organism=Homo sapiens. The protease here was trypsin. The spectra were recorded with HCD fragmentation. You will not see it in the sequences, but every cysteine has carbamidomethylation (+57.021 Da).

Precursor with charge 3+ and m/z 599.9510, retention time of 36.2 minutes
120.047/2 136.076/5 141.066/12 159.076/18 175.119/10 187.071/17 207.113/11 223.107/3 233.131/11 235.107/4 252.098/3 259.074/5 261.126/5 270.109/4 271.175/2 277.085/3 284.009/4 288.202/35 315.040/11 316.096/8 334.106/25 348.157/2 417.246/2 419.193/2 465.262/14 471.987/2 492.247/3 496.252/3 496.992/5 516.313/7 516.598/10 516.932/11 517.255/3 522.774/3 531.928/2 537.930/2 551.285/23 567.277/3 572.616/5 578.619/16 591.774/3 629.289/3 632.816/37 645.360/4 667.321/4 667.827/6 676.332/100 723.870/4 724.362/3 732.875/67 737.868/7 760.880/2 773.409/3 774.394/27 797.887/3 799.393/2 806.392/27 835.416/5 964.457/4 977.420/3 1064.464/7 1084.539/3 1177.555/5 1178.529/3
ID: GEM[Oxidation]LSYGDRQEVEIR
ID confidence: 0.99
Modifications: oxidation on M3
Formula: C74H120N22O28S
Share of listed intensity explained: 76%
Source protein: Queuosine 5'-phosphate N-glycosylase/hydrolase (QNG1, Q5T6V5)
Location: 265-279
Organism: Homo sapiens
Neutral mass: 1796.831 Da
Order not shown by the fragments: G1-E2
Ion assignments: 175.119 (y1), 288.202 (y2), 417.246 (y3), 516.313 (y4), 645.360 (y5), 773.409 (y6), 465.262 (y7^2), 522.774 (y8^2), 551.285 (y9^2), 632.816 (y10^2), 676.332 (y11^2), 732.875 (y12^2), 806.392 (y13^2), 537.930 (y13^3), 187.071 (b2), 334.106 (b3), 271.175 (y2-NH3), 1084.539 (y9-NH3), 667.321 (y11-H2O^2), 723.870 (y12-H2O^2), 724.362 (y12-NH3^2), 774.394 (y13-CH4SO^2), 270.109 (b3-CH4SO), 316.096 (b3-H2O), 159.076 (a2), 578.619 (prec-CH4SO^3), 233.131 (internal M[Oxidation]L-CO), 259.074 (internal EM[Oxidation]-H2O), 261.126 (internal M[Oxidation]L), 277.085 (internal EM[Oxidation]), 348.157 (internal M[Oxidation]LS), 136.076 (Y immonium)